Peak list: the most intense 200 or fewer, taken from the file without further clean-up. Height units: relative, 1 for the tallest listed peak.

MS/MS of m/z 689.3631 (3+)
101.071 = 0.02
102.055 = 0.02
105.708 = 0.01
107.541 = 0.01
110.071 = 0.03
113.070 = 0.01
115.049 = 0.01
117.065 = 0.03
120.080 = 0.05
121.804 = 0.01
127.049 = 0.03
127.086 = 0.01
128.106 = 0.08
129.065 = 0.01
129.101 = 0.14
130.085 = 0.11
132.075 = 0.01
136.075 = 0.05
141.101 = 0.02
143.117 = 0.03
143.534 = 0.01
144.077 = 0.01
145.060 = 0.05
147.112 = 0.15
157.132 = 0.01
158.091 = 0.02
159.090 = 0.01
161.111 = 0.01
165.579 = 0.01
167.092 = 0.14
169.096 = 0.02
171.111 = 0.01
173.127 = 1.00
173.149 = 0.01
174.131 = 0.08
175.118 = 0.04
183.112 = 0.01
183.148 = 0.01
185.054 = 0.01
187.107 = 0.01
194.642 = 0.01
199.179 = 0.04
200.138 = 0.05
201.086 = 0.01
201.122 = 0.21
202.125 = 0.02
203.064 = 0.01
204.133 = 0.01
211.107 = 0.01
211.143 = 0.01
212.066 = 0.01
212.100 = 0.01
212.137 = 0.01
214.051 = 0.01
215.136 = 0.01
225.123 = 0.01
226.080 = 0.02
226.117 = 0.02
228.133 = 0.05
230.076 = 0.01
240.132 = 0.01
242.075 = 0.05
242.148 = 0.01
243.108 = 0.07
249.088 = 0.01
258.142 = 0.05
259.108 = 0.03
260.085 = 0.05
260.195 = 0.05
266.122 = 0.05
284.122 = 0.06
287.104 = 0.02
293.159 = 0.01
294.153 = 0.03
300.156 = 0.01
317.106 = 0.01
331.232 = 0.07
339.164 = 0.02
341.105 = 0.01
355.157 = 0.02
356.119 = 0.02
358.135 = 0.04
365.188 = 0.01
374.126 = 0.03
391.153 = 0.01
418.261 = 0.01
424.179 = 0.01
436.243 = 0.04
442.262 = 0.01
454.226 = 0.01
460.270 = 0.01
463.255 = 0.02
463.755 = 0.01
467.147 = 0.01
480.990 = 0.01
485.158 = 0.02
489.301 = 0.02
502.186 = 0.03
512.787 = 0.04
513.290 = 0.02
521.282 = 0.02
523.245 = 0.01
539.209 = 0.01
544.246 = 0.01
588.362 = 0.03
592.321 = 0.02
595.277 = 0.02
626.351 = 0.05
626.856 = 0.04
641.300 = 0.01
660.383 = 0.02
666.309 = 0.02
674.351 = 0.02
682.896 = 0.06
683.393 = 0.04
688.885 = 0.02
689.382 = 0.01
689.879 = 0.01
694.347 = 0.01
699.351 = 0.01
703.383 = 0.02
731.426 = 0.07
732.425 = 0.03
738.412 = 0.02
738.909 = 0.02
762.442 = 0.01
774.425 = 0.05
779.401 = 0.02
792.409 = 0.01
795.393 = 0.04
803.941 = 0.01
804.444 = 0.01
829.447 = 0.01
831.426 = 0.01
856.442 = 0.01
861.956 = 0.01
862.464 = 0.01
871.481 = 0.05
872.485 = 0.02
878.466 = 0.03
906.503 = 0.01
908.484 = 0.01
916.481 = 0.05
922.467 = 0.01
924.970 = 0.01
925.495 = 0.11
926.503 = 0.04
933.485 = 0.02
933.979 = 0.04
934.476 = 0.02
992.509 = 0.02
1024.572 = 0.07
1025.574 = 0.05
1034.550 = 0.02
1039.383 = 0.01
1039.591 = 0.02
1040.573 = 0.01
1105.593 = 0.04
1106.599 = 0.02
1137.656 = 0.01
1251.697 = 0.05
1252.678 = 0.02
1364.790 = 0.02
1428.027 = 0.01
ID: SLGSDNQINIVH[Carbamidomethyl]ATVEALK (confidence 90%)
Elemental formula: C88H148N26O31; Calculated monoisotopic mass: 2065.0804 Da; Bond coverage: 14 of 18; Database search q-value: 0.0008; Protein match: Small ribosomal subunit protein uS5 (rpsE, P46790); Residues: 150-168; Neutral mass: 2065.067 Da
Ions assigned:
173.127,a2
201.122,b2
147.112,y1
129.101,y1-H2O
130.085,y1-NH3
925.495,y8
174.131,a2 13C
331.232,y3
243.108,int(NQ)
731.426,y7
1024.572,y9
682.896,y12²⁺
1025.574,y9 13C
626.351,y11²⁺
260.195,y2
1251.697,y11
228.133,int(IN)
145.060,int(GS)
200.138,int(IN-CO)
242.075,int(GSD-H2O)
258.142,b3
266.122,int(H[Carbamidomethyl]A)
260.085,int(GSD)
358.135,int(DNQ)
795.393,b15-NH3²⁺
926.503,y8 13C
626.856,y11²⁺ 13C
683.393,y12²⁺ 13C
512.787,y9²⁺
732.425,y7 13C
294.153,int(VH[Carbamidomethyl])
117.065,int(GS-CO)
127.049,int(GS-H2O)
143.117,int(LG-CO)
374.126,int(GSDN)
110.071,imm(H)
660.383,y6
102.055,imm(E)
521.282,int(NIVH[Carbamidomethyl])
738.909,y13-NH3²⁺ 13C
933.485,y17²⁺
202.125,b2 13C
738.412,y13-NH3²⁺
513.290,y9²⁺ 13C
101.071,imm(Q)
463.255,y8²⁺
1364.790,y12
442.262,y4-H2O
230.076,int(DN)
185.054,int(SD-H2O)
240.132,b3-H2O
317.106,int(SDN)
803.941,y14²⁺
183.112,b2-H2O
365.188,int(VH[Carbamidomethyl]A)
1137.656,y10
300.156,int(VEA)
924.970,y17-NH3²⁺
463.755,y8²⁺ 13C
201.086,int(EA)
460.270,y4
804.444,y14²⁺ 13C
171.111,int(LG)
242.148,int(QI)
203.064,int(SD)
908.484,y8-NH3

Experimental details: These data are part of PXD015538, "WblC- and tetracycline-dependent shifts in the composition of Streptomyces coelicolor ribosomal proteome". Sample organism: Streptomyces coelicolor A3(2). Conditions of this sample: strain: A3(2); material: 70S ribosome fraction; genotype: wblC deletion mutant; treatment: tetracycline; dose: 0.25 µg/ml; time: 2 h. Digestion of the proteins employed trypsin. For these measurements the instrument was Q Exactive and fragmentation was done by HCD.